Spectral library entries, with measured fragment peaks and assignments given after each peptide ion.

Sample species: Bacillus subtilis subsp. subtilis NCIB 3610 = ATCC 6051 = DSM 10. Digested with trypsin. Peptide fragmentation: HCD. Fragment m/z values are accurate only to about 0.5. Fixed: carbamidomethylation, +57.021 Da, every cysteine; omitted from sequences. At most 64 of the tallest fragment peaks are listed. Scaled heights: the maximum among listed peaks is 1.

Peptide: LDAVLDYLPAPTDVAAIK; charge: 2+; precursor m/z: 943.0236
- 227.15=0.08
- 229.29=0.18 = b2
- 242.15=0.24 = y2-H2O
- 243.16=0.12
- 244.11=0.07
- 261.15=0.08
- 277.14=0.08
- 285.99=0.18
- 300.19=0.38 = b3
- 301.14=0.10
- 314.30=0.09
- 331.21=0.07 = y3
- 345.92=0.08
- 353.15=0.07
- 361.18=0.07
- 364.01=0.08
- 371.29=0.13 = a4
- 392.15=0.13
- 399.29=0.28 = b4
- 401.21=0.07
- 402.19=0.09 = y4
- 403.24=0.08
- 413.11=0.14
- 446.24=0.07
- 463.31=0.07
- 476.21=0.07
- 482.14=0.13
- 484.22=0.12 = a5 or y5-NH3
- 501.21=0.10 = y5
- 512.98=0.07
- 514.20=0.08
- 517.16=0.10
- 531.23=0.07
- 534.19=0.07
- 555.24=0.10
- 559.10=0.07
- 562.21=0.08
- 563.25=0.09
- 578.10=0.09
- 581.17=0.12
- 602.29=0.07
- 627.18=0.09 = b6
- 628.17=0.11
- 647.28=0.07
- 648.81=0.08
- 652.09=0.09
- 675.47=0.07
- 677.14=0.10
- 691.25=0.09
- 723.25=0.13
- 724.28=0.07
- 790.35=0.12 = b7
- 791.39=0.12
- 814.39=0.18 = y8
- 815.35=0.10 = y8 iso1
- 816.31=0.07
- 834.43=0.16
- 836.34=0.07
- 837.26=0.09
- 982.43=0.72 = y10
- 983.54=1.00
- 1095.58=0.13 = y11
- 1096.61=0.18
- 1134.67=0.07
Posterior probability: 99%

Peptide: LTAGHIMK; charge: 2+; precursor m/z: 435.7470
- 201.15=0.03
- 215.21=0.23 = b2
- 217.27=0.03
- 223.11=0.05
- 224.13=0.12
- 248.16=0.04
- 251.09=0.09
- 258.07=0.03 = a3
- 264.77=0.04
- 266.13=0.47
- 267.15=0.04
- 268.19=0.06 = b3-H2O
- 278.25=0.13
- 293.18=0.05
- 308.14=0.15
- 315.20=0.04
- 328.80=0.14 = y6 2+
- 333.16=0.07
- 335.32=0.03
- 339.23=0.09
- 349.12=0.05
- 351.18=0.14
- 364.20=0.11
- 367.21=0.24
- 370.38=0.05
- 377.22=0.08
- 379.36=0.62 = y7 2+
- 384.46=0.08
- 391.20=0.14 = y3
- 392.21=0.04 = y3 iso1
- 410.13=0.05
- 418.15=0.04
- 419.10=0.06
- 427.15=0.17
- 439.13=0.05
- 452.18=0.13 = a5
- 462.19=0.08 = b5-H2O
- 480.20=0.35 = b5
- 481.28=0.05 = b5 iso1
- 482.23=0.04
- 490.18=0.06
- 510.17=0.18
- 511.26=0.04
- 528.23=0.14 = y4
- 585.19=0.31 = y5
- 586.23=0.06 = y5 iso1
- 593.20=0.07 = b6
- 595.22=0.05
- 611.23=0.13
- 612.27=0.04
- 638.28=0.05 = y6-H2O
- 643.19=0.05
- 647.22=0.07
- 656.26=1.00 = y6
- 657.35=0.22 = y6 iso1
- 661.29=0.17
- 674.20=0.04
- 696.09=0.04
- 724.28=0.07 = b7
- 739.35=0.07 = y7-H2O
- 757.29=0.81 = y7
- 758.29=0.23 = y7 iso1
- 767.43=0.14
- 774.33=0.09
Posterior probability: 99%

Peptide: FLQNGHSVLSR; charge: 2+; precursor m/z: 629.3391
- 215.07=0.14
- 225.15=0.13
- 226.14=0.15
- 229.23=0.14
- 233.10=0.66 = a2
- 234.12=0.13
- 242.00=0.13
- 243.10=0.14 = b2-H2O
- 245.12=0.11
- 251.13=0.16
- 252.09=0.11
- 259.16=0.12
- 261.12=0.20 = b2
- 262.02=0.15
- 276.19=0.12
- 292.18=0.12
- 299.13=0.11
- 341.10=0.14
- 358.28=0.10
- 369.21=0.11
- 371.24=0.16 = b3-H2O
- 375.18=0.30 = y3
- 389.21=0.22 = b3
- 399.10=0.14
- 417.23=0.13
- 435.30=0.14 = y8 2+
- 441.17=0.17
- 449.82=0.25
- 455.54=0.13
- 463.47=0.12
- 474.22=0.23 = y4
- 481.39=0.11
- 482.20=0.13
- 490.62=1.00
- 499.23=0.22
- 500.52=0.12
- 504.84=0.12
- 514.47=0.14
- 518.20=0.16
- 546.10=0.14
- 555.92=0.39 = y10 2+
- 561.20=0.80 = y5
- 570.77=0.12
- 611.26=0.16
- 612.15=0.31
- 620.71=0.25
- 645.01=0.14
- 697.20=0.13 = b6
- 698.27=0.19 = y6
- 747.42=0.38
- 755.31=0.46 = y7
- 756.45=0.10 = y7 iso1
- 773.27=0.15
- 774.35=0.21
- 789.14=0.14
- 862.36=0.38
- 863.33=0.12
- 869.42=0.57 = y8
- 870.52=0.28 = y8 iso1
- 886.49=0.10
- 961.38=0.19
- 980.38=0.22 = y9-NH3
- 997.45=0.34 = y9
- 998.30=0.17 = y9 iso1
Posterior probability: 99%